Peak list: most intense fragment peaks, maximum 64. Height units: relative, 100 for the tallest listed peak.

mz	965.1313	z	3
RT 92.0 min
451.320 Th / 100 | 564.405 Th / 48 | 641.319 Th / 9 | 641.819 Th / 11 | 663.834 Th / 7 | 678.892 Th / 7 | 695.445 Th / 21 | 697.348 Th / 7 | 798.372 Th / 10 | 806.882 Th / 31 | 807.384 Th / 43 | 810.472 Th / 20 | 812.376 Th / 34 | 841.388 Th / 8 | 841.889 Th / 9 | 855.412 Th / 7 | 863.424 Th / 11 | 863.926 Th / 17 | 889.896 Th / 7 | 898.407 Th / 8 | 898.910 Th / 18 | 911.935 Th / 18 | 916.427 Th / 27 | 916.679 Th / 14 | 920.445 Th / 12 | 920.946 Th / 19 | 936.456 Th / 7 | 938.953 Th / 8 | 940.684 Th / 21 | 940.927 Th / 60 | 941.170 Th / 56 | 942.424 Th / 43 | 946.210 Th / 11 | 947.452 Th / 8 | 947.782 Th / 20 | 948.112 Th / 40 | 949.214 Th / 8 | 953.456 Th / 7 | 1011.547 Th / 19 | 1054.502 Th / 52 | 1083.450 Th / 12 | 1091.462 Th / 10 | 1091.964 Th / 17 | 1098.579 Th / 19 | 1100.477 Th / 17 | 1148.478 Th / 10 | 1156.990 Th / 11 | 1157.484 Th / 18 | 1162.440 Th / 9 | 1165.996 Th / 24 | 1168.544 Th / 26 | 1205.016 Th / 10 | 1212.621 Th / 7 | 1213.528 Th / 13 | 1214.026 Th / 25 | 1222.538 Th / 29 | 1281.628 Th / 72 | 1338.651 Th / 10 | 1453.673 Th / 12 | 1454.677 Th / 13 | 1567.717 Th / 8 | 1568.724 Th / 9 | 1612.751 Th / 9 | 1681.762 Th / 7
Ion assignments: 451.320 -> y1+, 564.405 -> y2+, 695.445 -> y3+, 810.472 -> y4+, 1011.547 -> y6+, 1098.579 -> y7+, 1212.621 -> y8+, 663.834 -> y9++, 1612.751 -> y12+, 806.882 -> y12++, 863.424 -> y13++, 920.445 -> y14++, 697.348 -> b3+, 812.376 -> b4+, 1054.502 -> b6+, 1168.544 -> b7+, 1281.628 -> b8+, 1338.651 -> b9+, 1453.673 -> b10+, 1567.717 -> b11+, 1681.762 -> b12+, 798.372 -> y12-NH3++, 911.935 -> y14-NH3++, 807.384 -> y12++ 13C, 863.926 -> y13++ 13C, 920.946 -> y14++ 13C, 1454.677 -> b10+ 13C, 1568.724 -> b11+ 13C
Candidates, best first:
#1 (tmtpro)-NYDDIENLGDNNNSSNDMLK(tmtpro) [0.99]
Mass error: +1.0 ppm; Matched intensity: 52%; Cleavages seen: 15 of 19; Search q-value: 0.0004; Source protein: protein-serine/threonine phosphatase (PF3D7_1138500, Q8IHY0); Position in protein: 270-289; Organism: Plasmodium falciparum; Measured neutral mass: 2892.372 Da; Residues the ladder does not order: N1-D3, I5-E6, S15-N16

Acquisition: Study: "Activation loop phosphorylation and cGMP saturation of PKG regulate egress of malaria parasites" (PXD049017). This one is from Plasmodium falciparum 3D7. Digestion: trypsin. Acquired on Orbitrap Eclipse with CID.